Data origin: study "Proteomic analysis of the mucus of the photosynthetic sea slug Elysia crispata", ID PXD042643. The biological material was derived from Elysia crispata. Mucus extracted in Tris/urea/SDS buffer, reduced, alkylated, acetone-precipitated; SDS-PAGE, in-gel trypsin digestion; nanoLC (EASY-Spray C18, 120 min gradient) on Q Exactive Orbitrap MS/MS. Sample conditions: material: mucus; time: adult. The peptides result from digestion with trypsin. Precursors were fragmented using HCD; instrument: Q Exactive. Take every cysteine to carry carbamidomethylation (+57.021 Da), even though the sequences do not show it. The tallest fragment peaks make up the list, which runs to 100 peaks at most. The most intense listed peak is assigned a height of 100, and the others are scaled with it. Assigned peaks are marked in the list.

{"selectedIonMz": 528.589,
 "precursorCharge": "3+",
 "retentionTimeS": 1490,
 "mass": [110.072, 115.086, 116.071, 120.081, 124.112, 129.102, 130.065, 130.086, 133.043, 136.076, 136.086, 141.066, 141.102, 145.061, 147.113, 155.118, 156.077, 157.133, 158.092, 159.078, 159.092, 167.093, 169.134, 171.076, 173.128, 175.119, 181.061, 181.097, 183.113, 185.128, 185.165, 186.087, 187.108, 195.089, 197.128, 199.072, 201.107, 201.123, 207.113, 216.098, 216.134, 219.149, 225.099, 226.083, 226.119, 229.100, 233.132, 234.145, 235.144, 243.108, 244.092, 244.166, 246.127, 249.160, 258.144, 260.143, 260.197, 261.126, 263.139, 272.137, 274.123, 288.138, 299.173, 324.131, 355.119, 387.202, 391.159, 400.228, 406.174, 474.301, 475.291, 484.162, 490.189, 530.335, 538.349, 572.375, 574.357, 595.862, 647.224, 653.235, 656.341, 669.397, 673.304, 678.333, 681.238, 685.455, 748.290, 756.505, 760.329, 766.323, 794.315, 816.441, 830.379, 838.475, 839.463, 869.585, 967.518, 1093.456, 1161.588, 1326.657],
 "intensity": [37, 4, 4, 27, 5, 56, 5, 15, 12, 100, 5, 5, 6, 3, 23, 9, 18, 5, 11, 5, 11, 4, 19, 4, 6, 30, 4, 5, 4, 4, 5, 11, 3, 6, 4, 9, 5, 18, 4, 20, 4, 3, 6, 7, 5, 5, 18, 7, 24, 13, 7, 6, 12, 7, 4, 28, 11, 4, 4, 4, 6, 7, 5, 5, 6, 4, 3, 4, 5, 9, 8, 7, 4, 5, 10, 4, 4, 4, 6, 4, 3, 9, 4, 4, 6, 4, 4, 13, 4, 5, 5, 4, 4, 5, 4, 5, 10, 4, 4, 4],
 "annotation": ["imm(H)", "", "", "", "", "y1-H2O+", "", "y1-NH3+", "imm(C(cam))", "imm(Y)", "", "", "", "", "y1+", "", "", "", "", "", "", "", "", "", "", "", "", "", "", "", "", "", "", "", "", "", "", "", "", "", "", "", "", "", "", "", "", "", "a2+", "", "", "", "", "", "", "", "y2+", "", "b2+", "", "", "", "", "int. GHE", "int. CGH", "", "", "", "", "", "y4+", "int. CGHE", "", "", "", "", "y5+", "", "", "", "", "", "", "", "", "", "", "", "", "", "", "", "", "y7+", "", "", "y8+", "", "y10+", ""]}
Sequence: VYCGHEYTVTNLK
Conf.: 99%
Modified residues: only the fixed ones | Molecular formula: C70H106N18O22S | Calculated mass: 1582.7450 Da | Intensity explained: 36% | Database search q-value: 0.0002 | Precursor neutral mass: 1582.745 Da | Stretches of unproven order: V1-Y2, G4-H5, Y7-T8, T10-N11